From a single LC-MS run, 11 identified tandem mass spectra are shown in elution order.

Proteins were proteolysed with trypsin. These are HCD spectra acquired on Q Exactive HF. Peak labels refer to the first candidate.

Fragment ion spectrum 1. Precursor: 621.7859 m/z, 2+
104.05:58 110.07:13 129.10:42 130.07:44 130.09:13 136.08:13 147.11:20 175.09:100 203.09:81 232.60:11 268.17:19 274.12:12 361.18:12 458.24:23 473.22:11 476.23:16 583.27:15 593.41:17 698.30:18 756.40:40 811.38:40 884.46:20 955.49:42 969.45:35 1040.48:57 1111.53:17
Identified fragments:
  147.11 y1 +K
  583.27 y5
  698.30 y6 +D
  811.38 y7 +L
  969.45 y9 +GT
  1040.48 y10 +A
  1111.53 y11 +A
  203.09 b2 +MA
  274.12 b3 +A
  129.10 y1-H2O
  130.09 y1-NH3
  476.23 y9-H2O^2+
  175.09 a2
  104.05 imm(M)
  136.08 imm(Y)
Best hit: MAAGTLDYTGDK (almost certain, 99%)
Modifications: none
Precursor error: -2.1 ppm

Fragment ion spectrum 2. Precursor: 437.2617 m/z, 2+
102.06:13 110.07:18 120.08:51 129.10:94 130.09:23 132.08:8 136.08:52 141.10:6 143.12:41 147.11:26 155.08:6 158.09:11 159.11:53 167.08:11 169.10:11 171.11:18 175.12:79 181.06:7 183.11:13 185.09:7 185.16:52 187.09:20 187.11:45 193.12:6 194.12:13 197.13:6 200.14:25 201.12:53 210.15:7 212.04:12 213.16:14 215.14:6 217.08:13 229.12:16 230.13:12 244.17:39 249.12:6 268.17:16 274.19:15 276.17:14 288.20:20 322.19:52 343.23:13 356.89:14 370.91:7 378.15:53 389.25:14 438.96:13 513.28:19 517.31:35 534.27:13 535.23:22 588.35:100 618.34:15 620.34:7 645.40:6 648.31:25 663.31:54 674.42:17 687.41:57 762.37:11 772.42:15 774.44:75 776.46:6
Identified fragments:
  175.12 y1 +R
  276.17 y2 +T
  389.25 y3 +L
  517.31 y4 +Q
  588.35 y5 +A
  687.41 y6 +V
  774.44 y7 +S
  187.11 b2 +VS
  158.09 y1-NH3
  169.10 b2-H2O
  268.17 b3-H2O
  159.11 a2
Best hit: VSVAQLTR (almost certain, 99%)
Modifications: none
Precursor error: +1.0 ppm

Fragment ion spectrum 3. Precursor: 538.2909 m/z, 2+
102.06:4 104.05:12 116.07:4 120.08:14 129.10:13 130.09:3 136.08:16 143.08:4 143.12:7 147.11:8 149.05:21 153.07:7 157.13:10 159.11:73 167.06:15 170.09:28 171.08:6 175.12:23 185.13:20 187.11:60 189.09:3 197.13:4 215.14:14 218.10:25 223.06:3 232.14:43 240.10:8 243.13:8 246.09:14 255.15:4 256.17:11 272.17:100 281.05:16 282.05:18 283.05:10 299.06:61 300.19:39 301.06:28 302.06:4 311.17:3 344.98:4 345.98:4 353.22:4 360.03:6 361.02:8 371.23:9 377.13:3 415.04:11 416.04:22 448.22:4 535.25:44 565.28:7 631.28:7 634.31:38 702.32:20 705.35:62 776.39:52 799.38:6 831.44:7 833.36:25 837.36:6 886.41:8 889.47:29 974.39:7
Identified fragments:
  175.12 y1 +R
  232.14 y2 +G
  448.22 y4 +TD
  535.25 y5 +S
  634.31 y6 +V
  705.35 y7 +A
  776.39 y8 +A
  889.47 y9 +L
  187.11 b2 +SV
  300.19 b3 +L
  371.23 b4 +A
  353.22 b4-H2O
  159.11 a2
  143.08 int(AA)
  157.13 int(LA-CO)
  171.08 int(ST-H2O)
  185.13 int(LA)
  189.09 int(ST)
  256.17 int(LAA)
Best hit: SVLAAVSTDGR (almost certain, 99%)
Modifications: none
Precursor error: +0.3 ppm

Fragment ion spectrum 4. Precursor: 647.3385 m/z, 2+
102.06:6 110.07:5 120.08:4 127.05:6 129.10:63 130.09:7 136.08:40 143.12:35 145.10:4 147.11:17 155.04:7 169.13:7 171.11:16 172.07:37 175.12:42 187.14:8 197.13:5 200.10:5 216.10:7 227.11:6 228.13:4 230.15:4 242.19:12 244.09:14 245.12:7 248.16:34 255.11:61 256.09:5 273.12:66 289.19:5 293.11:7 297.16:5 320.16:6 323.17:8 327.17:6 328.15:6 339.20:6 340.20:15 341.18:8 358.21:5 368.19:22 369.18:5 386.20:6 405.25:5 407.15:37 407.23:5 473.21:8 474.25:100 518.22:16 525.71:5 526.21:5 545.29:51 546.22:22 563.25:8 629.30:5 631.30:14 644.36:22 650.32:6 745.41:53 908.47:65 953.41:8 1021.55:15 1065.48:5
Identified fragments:
  147.11 y1 +K
  248.16 y2 +T
  474.25 y4 +PE
  545.29 y5 +A
  644.36 y6 +V
  745.41 y7 +T
  908.47 y8 +Y
  1021.55 y9 +L
  172.07 b2 +GN
  273.12 b3 +T
  386.20 b4 +L
  650.32 b6 +YT
  129.10 y1-H2O
  130.09 y1-NH3
  230.15 y2-H2O
  155.04 b2-NH3
  255.11 b3-H2O
  256.09 b3-NH3
  368.19 b4-H2O
  369.18 b4-NH3
  245.12 a3
  358.21 a4
  143.12 int(VA-CO)
  171.11 int(VA)
  216.10 int(NT)
  328.15 int(PET)
  102.06 imm(E)
  136.08 imm(Y)
Best hit: GNTLYTVAPETK (almost certain, 99%)
Modifications: none
Precursor error: +0.9 ppm

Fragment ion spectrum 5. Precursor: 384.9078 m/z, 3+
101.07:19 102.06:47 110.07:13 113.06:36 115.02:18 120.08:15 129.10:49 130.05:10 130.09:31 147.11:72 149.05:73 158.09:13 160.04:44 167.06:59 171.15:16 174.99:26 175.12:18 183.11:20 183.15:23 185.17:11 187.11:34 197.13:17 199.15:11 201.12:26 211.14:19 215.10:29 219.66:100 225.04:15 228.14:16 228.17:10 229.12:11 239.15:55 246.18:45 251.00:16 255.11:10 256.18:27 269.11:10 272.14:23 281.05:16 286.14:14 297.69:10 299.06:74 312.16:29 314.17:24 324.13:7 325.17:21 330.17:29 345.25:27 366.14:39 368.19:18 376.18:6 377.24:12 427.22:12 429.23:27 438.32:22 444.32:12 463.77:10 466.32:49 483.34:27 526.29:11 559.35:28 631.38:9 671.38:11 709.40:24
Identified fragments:
  147.11 y1 +K
  246.18 y2 +V
  345.25 y3 +V
  444.32 y4 +V
  559.35 y5 +D
  256.18 b2 +VR
  466.32 b4 +PL
  297.69 b5^2+ +Q
  709.40 b6 +D
  129.10 y1-H2O
  130.09 y1-NH3
  228.17 y2-H2O
  239.15 b2-NH3
  438.32 a4
  314.17 int(DVV)
  101.07 imm(Q)
Best hit: VRPLQDVVVK (almost certain, 99%)
Modifications: none
Precursor error: -0.9 ppm

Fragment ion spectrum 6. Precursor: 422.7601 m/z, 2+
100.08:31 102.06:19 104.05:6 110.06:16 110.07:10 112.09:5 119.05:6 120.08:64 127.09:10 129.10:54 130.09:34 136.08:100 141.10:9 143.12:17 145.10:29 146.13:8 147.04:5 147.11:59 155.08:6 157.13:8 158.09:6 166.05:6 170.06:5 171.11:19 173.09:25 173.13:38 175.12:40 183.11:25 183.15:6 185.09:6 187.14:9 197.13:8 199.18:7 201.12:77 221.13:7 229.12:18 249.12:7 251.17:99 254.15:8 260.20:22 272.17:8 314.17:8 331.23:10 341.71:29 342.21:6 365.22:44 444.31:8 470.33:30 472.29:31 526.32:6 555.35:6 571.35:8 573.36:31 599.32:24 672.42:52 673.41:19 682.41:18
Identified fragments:
  147.11 y1 +K
  260.20 y2 +L
  331.23 y3 +A
  444.31 y4 +L
  573.36 y5 +E
  672.42 y6 +V
  173.09 b2 +AT
  129.10 y1-H2O
  130.09 y1-NH3
  555.35 y5-H2O
  155.08 b2-H2O
  254.15 b3-H2O
  145.10 a2
  314.17 int(ELA)
  102.06 imm(E)
Best hit: ATVELALK (almost certain, 99%)
Modifications: none
Precursor error: -1.1 ppm

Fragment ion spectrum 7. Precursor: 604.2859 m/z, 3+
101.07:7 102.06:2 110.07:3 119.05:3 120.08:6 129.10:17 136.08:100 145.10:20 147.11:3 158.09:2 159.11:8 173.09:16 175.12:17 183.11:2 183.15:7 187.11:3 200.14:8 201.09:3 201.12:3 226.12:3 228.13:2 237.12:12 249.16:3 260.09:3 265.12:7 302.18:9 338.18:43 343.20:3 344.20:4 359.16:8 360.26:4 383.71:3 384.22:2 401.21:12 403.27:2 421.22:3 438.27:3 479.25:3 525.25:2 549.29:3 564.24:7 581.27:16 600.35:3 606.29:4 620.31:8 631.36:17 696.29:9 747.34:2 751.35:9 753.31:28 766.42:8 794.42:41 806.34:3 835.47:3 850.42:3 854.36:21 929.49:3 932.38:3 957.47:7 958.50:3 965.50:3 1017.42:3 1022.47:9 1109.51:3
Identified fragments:
  175.12 y1 +R
  338.18 y2 +Y
  581.27 y4 +QD
  696.29 y5 +D
  753.31 y6 +G
  854.36 y7 +T
  1017.42 y8 +Y
  265.12 b2 +TY
  421.22 b3 +R
  631.36 b5 +PL
  794.42 b6 +Y
  957.47 b7 +Y
  479.25 b7^2+
  158.09 y1-NH3
  564.24 y4-NH3
  237.12 a2
  929.49 a7
  101.07 imm(Q)
  136.08 imm(Y)
Best hit: TYRPLYYTGDQDYR (almost certain, 99%)
Modifications: none
Precursor error: +2.0 ppm

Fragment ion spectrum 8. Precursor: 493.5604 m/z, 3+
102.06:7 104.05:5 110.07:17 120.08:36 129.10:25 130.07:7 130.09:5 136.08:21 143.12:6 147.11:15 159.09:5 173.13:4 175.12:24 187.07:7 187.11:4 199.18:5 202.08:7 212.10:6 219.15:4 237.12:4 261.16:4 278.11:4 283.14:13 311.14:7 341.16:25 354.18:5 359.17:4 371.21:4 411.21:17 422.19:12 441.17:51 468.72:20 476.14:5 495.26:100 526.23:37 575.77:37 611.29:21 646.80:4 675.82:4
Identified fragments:
  175.12 y1 +R
  411.21 y6^2+
  468.72 y7^2+ +D
  526.23 y8^2+ +D
  575.77 y9^2+ +V
  611.29 y10^2+ +A
  646.80 y11^2+ +A
  187.07 b2 +EG
  311.14 b4-H2O
  102.06 a1
  104.05 imm(M)
  120.08 imm(F)
Best hit: EGAAVDDFMRPDR (almost certain, 99%)
Modifications: none
Precursor error: -1.8 ppm

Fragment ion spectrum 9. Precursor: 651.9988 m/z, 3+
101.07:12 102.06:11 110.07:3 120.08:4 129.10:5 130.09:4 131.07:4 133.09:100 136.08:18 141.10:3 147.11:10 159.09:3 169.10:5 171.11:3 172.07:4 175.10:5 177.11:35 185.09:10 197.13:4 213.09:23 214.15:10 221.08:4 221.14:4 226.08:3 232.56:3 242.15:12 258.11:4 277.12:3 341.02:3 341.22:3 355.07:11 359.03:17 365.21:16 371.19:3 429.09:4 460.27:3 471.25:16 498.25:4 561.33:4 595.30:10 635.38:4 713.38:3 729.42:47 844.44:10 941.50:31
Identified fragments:
  147.11 y1 +K
  460.27 y4 +LAE
  561.33 y5 +T
  729.42 y7 +PA
  365.21 y7^2+
  844.44 y8 +D
  941.50 y9 +P
  471.25 y9^2+
  242.15 b2 +QI
  713.38 b6
  129.10 y1-H2O
  130.09 y1-NH3
  595.30 b5-NH3
  101.07 a1
  214.15 a2
  371.19 int(LQE)
  102.06 imm(E)
Best hit: QILQETGNEPDPATLAEK (highly likely, 90%)
Modifications: none
Precursor error: +2.8 ppm

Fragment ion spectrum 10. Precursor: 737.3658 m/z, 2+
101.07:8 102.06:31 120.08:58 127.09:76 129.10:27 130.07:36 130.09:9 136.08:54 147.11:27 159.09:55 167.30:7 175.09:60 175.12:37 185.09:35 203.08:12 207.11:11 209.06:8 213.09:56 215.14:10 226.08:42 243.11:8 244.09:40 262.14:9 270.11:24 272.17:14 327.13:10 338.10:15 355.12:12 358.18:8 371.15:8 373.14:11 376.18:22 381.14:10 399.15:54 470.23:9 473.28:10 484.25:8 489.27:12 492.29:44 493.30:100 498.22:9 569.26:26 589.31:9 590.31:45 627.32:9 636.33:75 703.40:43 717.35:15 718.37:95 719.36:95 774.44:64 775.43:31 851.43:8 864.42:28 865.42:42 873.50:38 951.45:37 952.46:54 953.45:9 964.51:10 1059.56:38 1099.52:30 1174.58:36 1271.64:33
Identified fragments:
  147.11 y1 +K
  262.14 y2 +D
  376.18 y3 +N
  489.27 y4 +L
  590.31 y5 +T
  703.40 y6 +L
  774.44 y7 +A
  873.50 y8 +V
  1059.56 y10 +GE
  1174.58 y11 +D
  1271.64 y12 +P
  636.33 y12^2+
  203.08 b2 +AM
  129.10 y1-H2O
  130.09 y1-NH3
  358.18 y3-H2O
  627.32 y12-H2O^2+
  175.09 a2
  270.11 int(PDG)
  399.15 int(PDGE)
  498.22 int(PDGEV)
  102.06 imm(E)
Best hit: AMPDGEVALTLNDK (almost certain, 99%)
Modifications: none
Precursor error: -0.7 ppm

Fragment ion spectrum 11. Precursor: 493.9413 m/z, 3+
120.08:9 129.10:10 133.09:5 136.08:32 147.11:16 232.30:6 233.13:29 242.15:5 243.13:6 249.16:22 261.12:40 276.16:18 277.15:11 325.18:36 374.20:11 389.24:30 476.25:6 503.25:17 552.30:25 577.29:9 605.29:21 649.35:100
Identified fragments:
  147.11 y1 +K
  276.16 y2 +E
  389.24 y3 +L
  552.30 y4 +Y
  649.35 y5 +P
  325.18 y5^2+
  277.15 b2 +YL
  605.29 b6
  129.10 y1-H2O
  249.16 a2
  577.29 a6
  233.13 int(PY-CO)
  242.15 int(AGL)
  243.13 int(LE)
  261.12 int(PY)
  374.20 int(LPY)
  503.25 int(PYLE)
  136.08 imm(Y)
Best hit: YLEAAGLLPYLEK (almost certain, 99%)
Modifications: none
Precursor error: -0.0 ppm